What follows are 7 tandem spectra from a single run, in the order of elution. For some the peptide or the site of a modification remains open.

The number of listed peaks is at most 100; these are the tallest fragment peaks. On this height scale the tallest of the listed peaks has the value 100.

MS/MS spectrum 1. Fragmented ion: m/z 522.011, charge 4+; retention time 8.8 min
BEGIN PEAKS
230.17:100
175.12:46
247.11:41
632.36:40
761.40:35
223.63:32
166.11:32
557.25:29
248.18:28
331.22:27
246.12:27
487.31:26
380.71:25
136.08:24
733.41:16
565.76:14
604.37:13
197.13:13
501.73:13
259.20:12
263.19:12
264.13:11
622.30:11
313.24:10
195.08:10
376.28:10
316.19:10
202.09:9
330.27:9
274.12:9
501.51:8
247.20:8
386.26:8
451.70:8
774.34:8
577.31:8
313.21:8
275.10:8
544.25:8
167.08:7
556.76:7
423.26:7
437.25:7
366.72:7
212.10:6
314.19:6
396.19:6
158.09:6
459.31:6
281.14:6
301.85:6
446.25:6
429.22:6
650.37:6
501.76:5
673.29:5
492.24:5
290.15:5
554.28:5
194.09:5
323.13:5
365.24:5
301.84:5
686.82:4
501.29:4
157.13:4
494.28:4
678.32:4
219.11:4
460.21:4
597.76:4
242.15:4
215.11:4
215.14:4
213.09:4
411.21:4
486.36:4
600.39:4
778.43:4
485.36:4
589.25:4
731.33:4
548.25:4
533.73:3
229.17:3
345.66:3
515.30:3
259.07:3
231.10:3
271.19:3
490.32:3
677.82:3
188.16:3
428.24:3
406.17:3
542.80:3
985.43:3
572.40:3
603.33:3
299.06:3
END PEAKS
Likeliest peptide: QYK(+229.16)EIQM(+15.99)QTEDDRR
Conf.: high, 99%
Next best: none
Identified fragments: 230.17 = whole tag, 175.12 = y1, 632.36 = b3-NH3, 761.40 = b4-NH3, 223.63 = y3²⁺, 166.11 = y2²⁺, 331.22 = y2, 380.71 = b4-H2O²⁺, 136.08 = Imm-Y, 565.76 = y9-CH4SO²⁺, 501.73 = y8-CH4SO²⁺, 264.13 = a2, 316.19 = b3-H2O²⁺, 274.12 = b2-H2O, 451.70 = y7-NH3²⁺, 774.34 = y6-NH3, 313.21 = y2-H2O, 275.10 = b2-NH3, 544.25 = y4-NH3, 437.25 = b5-H2O²⁺, 314.19 = y2-NH3, 396.19 = y6²⁺, 158.09 = y1-NH3, 281.14 = y4²⁺, 446.25 = y3, 429.22 = y3-NH3, 650.37 = internal-YK(+229.16)E, 673.29 = y5-NH3, 501.29 = b6-H2O²⁺, 460.21 = y7²⁺, 597.76 = y9²⁺, 215.11 = y3-NH3²⁺, 600.39 = internal-K(+229.16)EI, 778.43 = b4, 589.25 = y9-NH3²⁺, 533.73 = y8²⁺, 345.66 = y5²⁺, 428.24 = y3-H2O

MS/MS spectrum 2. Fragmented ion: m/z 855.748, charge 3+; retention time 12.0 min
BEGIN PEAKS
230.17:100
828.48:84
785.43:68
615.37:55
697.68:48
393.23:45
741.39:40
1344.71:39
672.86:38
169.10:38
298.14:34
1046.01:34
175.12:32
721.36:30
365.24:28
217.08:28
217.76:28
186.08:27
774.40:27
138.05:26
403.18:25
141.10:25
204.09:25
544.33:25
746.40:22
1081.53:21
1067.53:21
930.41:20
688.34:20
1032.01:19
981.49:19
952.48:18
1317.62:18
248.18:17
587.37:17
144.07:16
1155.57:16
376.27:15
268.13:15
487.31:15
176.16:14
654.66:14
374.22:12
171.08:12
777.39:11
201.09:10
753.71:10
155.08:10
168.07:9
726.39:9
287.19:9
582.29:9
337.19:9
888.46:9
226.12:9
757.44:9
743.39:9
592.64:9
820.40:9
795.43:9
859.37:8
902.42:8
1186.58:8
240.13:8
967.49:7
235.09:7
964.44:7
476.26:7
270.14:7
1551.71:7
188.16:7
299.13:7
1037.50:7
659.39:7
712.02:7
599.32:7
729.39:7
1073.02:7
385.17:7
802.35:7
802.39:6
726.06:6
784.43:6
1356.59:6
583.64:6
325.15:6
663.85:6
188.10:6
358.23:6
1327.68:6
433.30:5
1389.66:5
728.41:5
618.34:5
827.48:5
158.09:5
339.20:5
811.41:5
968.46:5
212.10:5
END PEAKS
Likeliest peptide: GPAGASGPPGLNGPVGAPGNSGPPGPSGER
Conf.: very low, 35%
Next best: none of these, medium, 65%
Identified fragments: 175.12 = y1, 155.08 = b2, 226.12 = b3, 158.09 = y1-NH3

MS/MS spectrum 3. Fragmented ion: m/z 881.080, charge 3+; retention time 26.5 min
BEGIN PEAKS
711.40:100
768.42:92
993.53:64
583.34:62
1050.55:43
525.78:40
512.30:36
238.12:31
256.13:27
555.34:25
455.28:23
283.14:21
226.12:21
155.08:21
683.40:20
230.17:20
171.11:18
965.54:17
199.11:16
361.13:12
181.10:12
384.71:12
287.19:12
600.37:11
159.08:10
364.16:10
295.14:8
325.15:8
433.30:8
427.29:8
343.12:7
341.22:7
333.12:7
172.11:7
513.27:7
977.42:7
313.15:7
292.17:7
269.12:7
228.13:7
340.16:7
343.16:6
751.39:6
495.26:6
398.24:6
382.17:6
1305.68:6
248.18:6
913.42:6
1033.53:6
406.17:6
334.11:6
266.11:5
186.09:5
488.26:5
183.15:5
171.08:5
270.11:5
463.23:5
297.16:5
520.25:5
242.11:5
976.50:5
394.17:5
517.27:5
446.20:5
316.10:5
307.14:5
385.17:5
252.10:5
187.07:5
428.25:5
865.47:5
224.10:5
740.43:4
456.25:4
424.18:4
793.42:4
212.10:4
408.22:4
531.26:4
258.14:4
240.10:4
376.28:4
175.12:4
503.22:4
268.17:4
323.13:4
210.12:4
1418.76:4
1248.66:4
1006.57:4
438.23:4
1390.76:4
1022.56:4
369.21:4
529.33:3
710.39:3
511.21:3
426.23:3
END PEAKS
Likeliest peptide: (+229.16)-GPAGAQGPQGPTGLSGPTGEMGQTGSD
Conf.: fairly high, 90%
Next best: none
Termini: one end was not made by the enzyme
Identified fragments: 711.40 = b6, 768.42 = b7, 993.53 = b9, 583.34 = b5, 1050.55 = b10, 512.30 = b4, 238.12 = internal-GPT-H2O, 256.13 = internal-GPT, 555.34 = a5, 455.28 = b3, 283.14 = internal-QGP, 226.12 = internal-PQ, 155.08 = internal-GP, 683.40 = a6, 230.17 = whole tag, 171.11 = internal-GL, 965.54 = a9, 199.11 = internal-PT, 361.13 = y4-H2O, 181.10 = internal-PT-H2O, 287.19 = b1, 159.08 = internal-TG, 427.29 = a3, 513.27 = internal-PTGLSG, 313.15 = internal-GPTG, 340.16 = internal-GPQG, 343.16 = internal-SGPT, 751.39 = b7-NH3, 1305.68 = b13, 1033.53 = b10-NH3, 186.09 = internal-QG, 297.16 = internal-PAGA, 242.11 = internal-SGP, 976.50 = b9-NH3, 385.17 = internal-PTGE, 187.07 = internal-GE, 865.47 = b8, 224.10 = internal-SGP-H2O, 740.43 = a7, 456.25 = internal-PTGLS, 258.14 = internal-GLS, 1418.76 = b14, 1248.66 = b12, 1390.76 = a14, 1022.56 = a10, 369.21 = internal-PTGL

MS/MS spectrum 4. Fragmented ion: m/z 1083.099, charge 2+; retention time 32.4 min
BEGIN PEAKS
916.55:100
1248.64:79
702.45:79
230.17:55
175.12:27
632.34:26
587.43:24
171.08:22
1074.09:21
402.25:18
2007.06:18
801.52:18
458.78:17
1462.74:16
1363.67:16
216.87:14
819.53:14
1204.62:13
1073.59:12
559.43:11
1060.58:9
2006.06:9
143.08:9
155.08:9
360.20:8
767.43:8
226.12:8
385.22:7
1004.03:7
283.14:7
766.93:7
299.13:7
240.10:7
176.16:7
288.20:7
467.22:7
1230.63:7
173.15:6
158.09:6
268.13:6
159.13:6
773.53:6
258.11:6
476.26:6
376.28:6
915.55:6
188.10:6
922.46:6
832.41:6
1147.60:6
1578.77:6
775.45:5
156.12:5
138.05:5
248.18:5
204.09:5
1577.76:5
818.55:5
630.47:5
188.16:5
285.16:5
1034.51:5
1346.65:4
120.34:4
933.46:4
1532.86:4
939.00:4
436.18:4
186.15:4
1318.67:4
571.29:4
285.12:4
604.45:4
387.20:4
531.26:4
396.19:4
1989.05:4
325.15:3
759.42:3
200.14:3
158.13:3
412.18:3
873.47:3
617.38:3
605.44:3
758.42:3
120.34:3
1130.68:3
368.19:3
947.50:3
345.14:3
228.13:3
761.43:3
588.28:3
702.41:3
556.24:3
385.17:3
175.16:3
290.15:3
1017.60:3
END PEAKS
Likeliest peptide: (+229.16)-K(+229.16)DVN(+0.98)TLTTAETENLR as its M+1 isotope
Conf.: fairly high, 90%
Next best: none
Identified fragments: 916.55 = b4, 1248.64 = y11, 702.45 = b2, 230.17 = whole tag, 175.12 = y1, 632.34 = y5, 587.43 = b1, 1074.09 = p-NH3²⁺, 402.25 = y3, 801.52 = b3, 1462.74 = y13, 1363.67 = y12, 1073.59 = p-H2O²⁺, 559.43 = a1, 767.43 = b10²⁺ isotope, 385.22 = y3-NH3, 766.93 = b10²⁺, 288.20 = y2, 1230.63 = y11-H2O, 158.09 = y1-NH3, 773.53 = a3, 832.41 = y7, 1147.60 = y10, 1578.77 = y14 isotope, 1577.76 = y14, 1034.51 = y9, 1346.65 = y12-NH3, 933.46 = y8, 1532.86 = b10, 939.00 = b13²⁺, 200.14 = internal-NL-CO, 758.42 = b10-NH3²⁺, 1130.68 = b6, 345.14 = internal-TEN, 228.13 = internal-NL, 702.41 = b9²⁺, 1017.60 = b5

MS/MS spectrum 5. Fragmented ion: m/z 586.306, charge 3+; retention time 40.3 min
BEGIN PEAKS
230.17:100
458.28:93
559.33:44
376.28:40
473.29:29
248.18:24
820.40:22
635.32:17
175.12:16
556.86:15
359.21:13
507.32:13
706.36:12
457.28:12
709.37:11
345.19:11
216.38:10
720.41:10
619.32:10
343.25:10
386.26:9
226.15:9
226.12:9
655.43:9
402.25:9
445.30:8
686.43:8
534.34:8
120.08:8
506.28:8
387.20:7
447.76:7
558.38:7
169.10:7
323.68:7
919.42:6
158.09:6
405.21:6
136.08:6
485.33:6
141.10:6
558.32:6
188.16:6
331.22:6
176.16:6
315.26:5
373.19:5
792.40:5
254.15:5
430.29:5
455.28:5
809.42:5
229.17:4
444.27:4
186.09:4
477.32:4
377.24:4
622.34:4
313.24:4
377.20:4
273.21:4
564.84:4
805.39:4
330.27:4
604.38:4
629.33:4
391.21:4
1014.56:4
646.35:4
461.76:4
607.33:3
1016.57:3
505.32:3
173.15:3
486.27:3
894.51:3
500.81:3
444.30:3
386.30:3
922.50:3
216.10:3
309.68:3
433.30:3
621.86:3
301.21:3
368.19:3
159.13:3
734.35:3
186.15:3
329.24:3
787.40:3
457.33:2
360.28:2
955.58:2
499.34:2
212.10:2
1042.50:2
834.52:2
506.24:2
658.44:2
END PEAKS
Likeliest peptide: (+229.16)-FEEANVQSDMK(+229.16) as its M+1 isotope
Conf.: high, 99%
Next best: none
Identified fragments: 230.17 = whole tag, 376.28 = y1, 820.40 = b5, 635.32 = b3, 507.32 = y2, 706.36 = b4, 709.37 = y4, 120.08 = Imm-F, 506.28 = b2, 792.40 = a5, 377.24 = b1, 622.34 = y3, 607.33 = a3

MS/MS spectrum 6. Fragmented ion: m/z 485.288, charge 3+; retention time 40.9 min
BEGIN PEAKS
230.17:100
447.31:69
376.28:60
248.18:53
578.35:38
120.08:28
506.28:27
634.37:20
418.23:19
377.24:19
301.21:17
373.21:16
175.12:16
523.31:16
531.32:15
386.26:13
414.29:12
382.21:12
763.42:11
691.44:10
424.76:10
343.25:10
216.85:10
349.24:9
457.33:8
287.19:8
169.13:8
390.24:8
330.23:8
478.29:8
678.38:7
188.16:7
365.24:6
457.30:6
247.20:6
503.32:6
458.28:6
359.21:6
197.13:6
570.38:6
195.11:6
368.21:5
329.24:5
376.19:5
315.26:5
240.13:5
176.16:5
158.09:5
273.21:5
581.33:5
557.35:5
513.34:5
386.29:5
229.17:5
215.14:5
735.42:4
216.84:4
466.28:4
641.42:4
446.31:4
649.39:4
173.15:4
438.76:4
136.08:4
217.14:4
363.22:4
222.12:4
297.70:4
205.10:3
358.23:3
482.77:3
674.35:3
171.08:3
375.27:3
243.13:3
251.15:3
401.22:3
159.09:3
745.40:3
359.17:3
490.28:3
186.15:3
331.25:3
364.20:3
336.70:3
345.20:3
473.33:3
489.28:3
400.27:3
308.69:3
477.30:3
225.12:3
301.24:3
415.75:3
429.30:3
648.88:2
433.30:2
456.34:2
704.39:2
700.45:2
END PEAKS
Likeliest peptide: FEK(+229.16)ELMAK(+229.16)
Conf.: high, 98%
Next best: none
Identified fragments: 230.17 = whole tag, 447.31 = y2, 376.28 = y1, 578.35 = y3, 120.08 = Imm-F, 634.37 = b3, 373.21 = b4-H2O²⁺, 382.21 = b4²⁺, 763.42 = b4, 691.44 = y4, 735.42 = a4, 438.76 = b5²⁺, 745.40 = b4-H2O, 308.69 = b3-H2O²⁺, 429.30 = y2-H2O

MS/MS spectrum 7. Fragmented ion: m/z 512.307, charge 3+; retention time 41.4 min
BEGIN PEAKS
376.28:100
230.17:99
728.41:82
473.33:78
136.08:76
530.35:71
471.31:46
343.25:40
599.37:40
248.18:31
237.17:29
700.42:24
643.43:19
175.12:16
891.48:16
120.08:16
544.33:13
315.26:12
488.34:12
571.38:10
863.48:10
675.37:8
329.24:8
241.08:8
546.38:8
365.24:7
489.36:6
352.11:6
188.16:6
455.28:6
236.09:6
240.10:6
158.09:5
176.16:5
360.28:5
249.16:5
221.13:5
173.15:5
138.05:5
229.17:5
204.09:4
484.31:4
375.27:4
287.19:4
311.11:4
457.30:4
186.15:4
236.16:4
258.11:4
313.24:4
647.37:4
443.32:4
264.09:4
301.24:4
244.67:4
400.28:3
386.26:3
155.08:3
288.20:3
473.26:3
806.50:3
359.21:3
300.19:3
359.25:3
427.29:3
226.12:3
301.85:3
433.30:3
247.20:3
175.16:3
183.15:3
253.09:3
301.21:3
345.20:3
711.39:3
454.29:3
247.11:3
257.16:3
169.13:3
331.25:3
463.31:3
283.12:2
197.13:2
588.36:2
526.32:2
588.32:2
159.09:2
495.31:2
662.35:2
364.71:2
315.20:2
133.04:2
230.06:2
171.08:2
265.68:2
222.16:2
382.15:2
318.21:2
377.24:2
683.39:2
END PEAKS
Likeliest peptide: (+229.16)-LQQEYLGPK(+229.16) as its M+1 isotope
Conf.: high, 99%
Next best: none
Identified fragments: 376.28 = y1, 230.17 = whole tag, 728.41 = b4, 473.33 = y2, 136.08 = Imm-Y, 530.35 = y3, 471.31 = b2, 343.25 = b1, 599.37 = b3, 237.17 = y2²⁺, 700.42 = a4, 643.43 = y4, 891.48 = b5, 315.26 = a1, 571.38 = a3, 863.48 = a5, 240.10 = internal-QE-H2O, 258.11 = internal-QE, 443.32 = a2, 155.08 = internal-GP, 806.50 = y5, 359.25 = y1-NH3, 711.39 = b4-NH3, 454.29 = b2-NH3, 257.16 = y3-NH3²⁺, 265.68 = y3²⁺

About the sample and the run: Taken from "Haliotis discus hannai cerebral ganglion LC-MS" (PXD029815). The sample was sourced from Haliotis discus hannai. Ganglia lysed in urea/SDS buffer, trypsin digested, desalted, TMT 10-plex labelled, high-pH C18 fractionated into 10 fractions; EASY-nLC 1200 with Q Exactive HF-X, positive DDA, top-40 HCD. Experimental condition: run type: fraction series; material: cerebral ganglion; time of day: 00:00 (group D) and 12:00 (group L) mixed in TMT set. Protease for the digest: trypsin. Fragmentation type: HCD.